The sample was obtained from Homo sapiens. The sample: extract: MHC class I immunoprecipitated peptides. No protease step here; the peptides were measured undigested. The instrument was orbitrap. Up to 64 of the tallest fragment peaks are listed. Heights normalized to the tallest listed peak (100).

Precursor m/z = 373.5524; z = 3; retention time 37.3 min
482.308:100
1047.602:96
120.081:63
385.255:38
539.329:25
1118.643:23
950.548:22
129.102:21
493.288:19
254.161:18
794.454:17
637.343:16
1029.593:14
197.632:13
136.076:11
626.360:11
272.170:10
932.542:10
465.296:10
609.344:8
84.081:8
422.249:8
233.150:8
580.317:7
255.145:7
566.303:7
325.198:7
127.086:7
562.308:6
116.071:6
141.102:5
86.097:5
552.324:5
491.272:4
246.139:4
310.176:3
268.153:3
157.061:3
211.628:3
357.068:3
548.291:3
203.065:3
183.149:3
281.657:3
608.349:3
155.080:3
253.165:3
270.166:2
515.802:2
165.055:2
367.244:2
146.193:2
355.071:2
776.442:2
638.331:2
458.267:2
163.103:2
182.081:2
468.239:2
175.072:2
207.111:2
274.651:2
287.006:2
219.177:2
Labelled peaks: 116.071 y1 +P | 272.170 y2 +R | 385.255 y3 +I | 482.308 y4 +P | 539.329 y5 +G | 270.166 y5 2+ | 626.360 y6 +S | 794.454 y8 +PA | 950.548 y9 +R | 1047.602 y10 +P | 325.198 b3 +APR | 163.103 b3 2+ | 422.249 b4 +P | 211.628 b4 2+ | 493.288 b5 +A | 580.317 b6 +S | 637.343 b7 +G | 254.161 y2-H2O | 255.145 y2-NH3 | 367.244 y3-H2O | 608.349 y6-H2O | 776.442 y8-H2O | 932.542 y9-H2O | 1029.593 y10-H2O | 562.308 b6-H2O | 281.657 b6-H2O 2+ | 141.102 a2 | 465.296 a5 | 552.324 a6 | 609.344 a7 | 1118.643 prec | 127.086 internal-GP-CO | 155.080 internal-GP | 566.303 internal-PRPASG | 86.097 immonium L/I
Possible sequences:
1. APRPASGPIRP [0.99]
Modifications: none; Molecular formula: C49H83N17O13; Precursor error: -0.2 ppm; Intensity explained: 74%; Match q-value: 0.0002; Protein match: Large ribosomal subunit protein eL13 (RPL13, P26373); Species: Homo sapiens; Neutral mass: 1117.635 Da; Residues whose order the peaks leave open: none